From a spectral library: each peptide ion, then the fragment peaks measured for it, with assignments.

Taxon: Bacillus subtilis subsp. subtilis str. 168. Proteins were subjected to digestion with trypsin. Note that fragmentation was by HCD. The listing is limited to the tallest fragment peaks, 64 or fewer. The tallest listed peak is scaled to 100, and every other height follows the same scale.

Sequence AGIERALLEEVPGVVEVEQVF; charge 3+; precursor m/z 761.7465
1435.77; 5
1434.79; 5 b14
1181.65; 67 b11
1153.66; 22 a11
1102.57; 5 y10
1082.58; 100 b10
1056.58; 4
1054.59; 18 a10
953.54; 30 b9
937.50; 11 b18-NH3^2+
925.54; 3 a9
838.43; 25
824.50; 23 b8
796.50; 4 a8
727.40; 8
711.41; 24 b7
710.37; 19
683.42; 5 a7
611.31; 5
598.33; 5 b6
585.28; 6
583.34; 4
581.33; 26 internal PGVVEV
553.33; 6
541.80; 7 b10^2+
527.29; 5 b5
486.22; 4 internal EVEQ
482.26; 41 internal PGVVE
477.28; 6 b9^2+
464.25; 10
457.23; 3 internal VEVE
454.26; 7
436.25; 6
383.19; 4 internal EVPG
372.18; 4 internal LEE
365.18; 8
358.16; 3 internal EEV
357.17; 10 internal VEQ
353.22; 24 internal VPGV
340.15; 4 internal EEV-H2O
337.19; 6
328.19; 6 internal VVE
325.22; 12
265.15; 13 y2
259.09; 7 internal EE
258.11; 9 internal EQ
254.15; 33 internal VPG
243.13; 7 internal IE
241.08; 5 internal EE-H2O
240.10; 11 internal EQ-H2O
229.12; 17 internal EV
226.15; 13
201.12; 7 internal EV-CO
183.11; 5
166.09; 28 y1
155.08; 20 internal PG
133.09; 7
129.10; 7
129.07; 7 b2
120.28; 4
120.08; 36 imm. F
103.04; 6
102.05; 20 imm. E
101.07; 7 a2
Confidence: high, 98%

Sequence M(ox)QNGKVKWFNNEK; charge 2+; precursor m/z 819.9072
1363.73; 7 y11
1064.55; 7 y8
965.48; 9 y7
841.40; 7
837.38; 16 y6
787.90; 7 precursor-CH4SO^2+
779.39; 7
762.25; 4
704.72; 5
651.30; 7 y5
587.63; 5
507.25; 7
462.22; 5
453.24; 4
391.82; 5
373.17; 6 y3-NH3
351.20; 7
343.14; 6
329.13; 6
301.15; 7
283.14; 5
276.11; 29 b2
226.15; 7
226.08; 5
204.09; 40
186.12; 6
186.08; 35
172.11; 8
171.11; 7
168.07; 42
165.07; 19
147.11; 5 y1
144.07; 17
138.05; 100
129.10; 25 y1-H2O
126.05; 41
112.05; 4
106.89; 4
101.07; 5 imm. Q
Confidence: high, 99%

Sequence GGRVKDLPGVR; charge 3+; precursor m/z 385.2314
787.40; 4
753.39; 5
668.33; 20
644.30; 4
613.34; 45 b6
596.34; 7
555.25; 7
541.35; 9 y5
528.30; 9
527.25; 4
515.27; 18
498.31; 11 b5
485.75; 19
451.24; 14
429.21; 4
428.26; 87 y4
411.23; 12 y4-NH3
392.74; 5
387.24; 12
370.22; 4 b4
349.72; 19
341.21; 5
331.21; 35 y3
327.21; 8
314.18; 5 y3-NH3
307.17; 15 b6^2+
303.21; 14
303.18; 34
298.17; 5 b6-H2O^2+
271.15; 12 b3
256.13; 7
254.12; 6 b3-NH3
240.13; 11
228.17; 7
214.63; 21 y4^2+
201.12; 9
199.11; 5
187.11; 7
186.12; 7
175.12; 33 y1
169.10; 5
159.11; 43
159.08; 7
158.09; 7 y1-NH3
157.10; 7
155.08; 14
147.11; 6
143.12; 7
141.10; 10
141.07; 9
136.08; 13
131.08; 6
130.09; 5
129.10; 100
127.09; 9
120.08; 17
116.07; 20
115.09; 8
114.09; 4
113.07; 6
112.09; 9 imm. R-NH3
110.07; 21
106.03; 4
102.05; 14
Confidence: high, 99%

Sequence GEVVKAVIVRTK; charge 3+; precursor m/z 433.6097
914.61; 14 y8
786.52; 45 y7
769.49; 5 y7-NH3
715.48; 27 y6
683.41; 4 b7
681.32; 13
664.29; 18
663.31; 6
658.42; 8
649.33; 5
616.41; 36 y5
587.38; 4
584.34; 11 b6
557.38; 5
553.26; 9
507.34; 5 y9^2+
503.33; 38 y4
488.32; 5
486.30; 5 y4-NH3
457.81; 13 y8^2+
419.75; 6
404.26; 10 y3
398.27; 6 internal VVKA
393.76; 4 y7^2+
375.24; 5
371.12; 2
351.20; 9
327.20; 5
299.21; 5 internal VKA
294.18; 2
292.16; 26
286.14; 10 b3
269.12; 6
251.15; 9
249.16; 19
247.14; 4
228.17; 7
228.13; 6
215.14; 2
208.09; 12
199.14; 4
187.14; 9
187.07; 27 b2
186.12; 5
185.13; 5
183.15; 4
171.15; 12
166.06; 4
159.08; 40 a2
157.13; 38
147.11; 7 y1
143.12; 9
141.10; 2
141.07; 29
136.08; 8
131.08; 7
130.09; 8 y1-NH3
129.10; 100 y1-H2O
127.09; 28
124.04; 9
120.08; 8
110.07; 8
102.05; 12 imm. E
101.07; 5
Confidence: high, 99%